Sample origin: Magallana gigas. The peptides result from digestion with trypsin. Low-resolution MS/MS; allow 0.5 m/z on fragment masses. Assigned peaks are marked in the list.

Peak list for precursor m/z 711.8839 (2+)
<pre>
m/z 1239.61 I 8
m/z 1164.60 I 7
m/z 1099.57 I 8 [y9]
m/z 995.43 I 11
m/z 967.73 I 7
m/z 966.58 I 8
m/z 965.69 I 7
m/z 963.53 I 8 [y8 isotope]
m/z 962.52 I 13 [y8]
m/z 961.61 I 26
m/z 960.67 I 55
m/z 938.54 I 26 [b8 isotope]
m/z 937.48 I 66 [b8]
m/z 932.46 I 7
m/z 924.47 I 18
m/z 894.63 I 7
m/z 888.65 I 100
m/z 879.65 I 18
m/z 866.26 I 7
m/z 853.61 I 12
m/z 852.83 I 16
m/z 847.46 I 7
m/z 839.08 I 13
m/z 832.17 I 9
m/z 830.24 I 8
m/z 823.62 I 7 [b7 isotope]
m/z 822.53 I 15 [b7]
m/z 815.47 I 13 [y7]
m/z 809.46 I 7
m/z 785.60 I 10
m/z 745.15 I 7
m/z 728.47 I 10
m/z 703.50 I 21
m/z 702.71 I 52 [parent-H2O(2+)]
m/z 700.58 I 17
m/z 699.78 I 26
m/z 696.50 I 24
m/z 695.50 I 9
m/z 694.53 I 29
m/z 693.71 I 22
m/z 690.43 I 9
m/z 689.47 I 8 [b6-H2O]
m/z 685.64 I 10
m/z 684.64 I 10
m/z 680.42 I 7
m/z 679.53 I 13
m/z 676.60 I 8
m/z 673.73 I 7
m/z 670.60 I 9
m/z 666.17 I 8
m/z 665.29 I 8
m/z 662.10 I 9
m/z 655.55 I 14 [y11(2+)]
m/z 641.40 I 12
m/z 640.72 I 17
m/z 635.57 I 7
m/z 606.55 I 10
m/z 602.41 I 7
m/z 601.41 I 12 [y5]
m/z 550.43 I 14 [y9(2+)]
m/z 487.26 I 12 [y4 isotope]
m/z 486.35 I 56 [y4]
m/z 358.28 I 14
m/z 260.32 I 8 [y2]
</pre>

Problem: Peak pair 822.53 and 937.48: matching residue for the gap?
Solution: The residue matching the gap of 114.95 is aspartate (D), residue mass 115.03.

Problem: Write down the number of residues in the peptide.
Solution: 12 amino acid residues.

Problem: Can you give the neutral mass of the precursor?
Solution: Taking the proton mass 1.00728 off the m/z and then multiplying by 2 gives 1421.753 Da.

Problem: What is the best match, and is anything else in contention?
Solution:
#1 LPIHFVDDPELK (0.99)

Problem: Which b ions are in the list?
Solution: b7 and b8.

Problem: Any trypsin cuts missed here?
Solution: No.

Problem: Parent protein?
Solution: Ubiquinone biosynthesis protein COQ4 homolog, mitochondrial (A0A8W8L859), residues 166 to 177 (not unique: other genes encoding it, 4).

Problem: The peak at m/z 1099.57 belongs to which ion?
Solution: The peak at m/z 1099.57 is assigned to y9, which represents the last 9 residues (HFVDDPELK), charge 1+.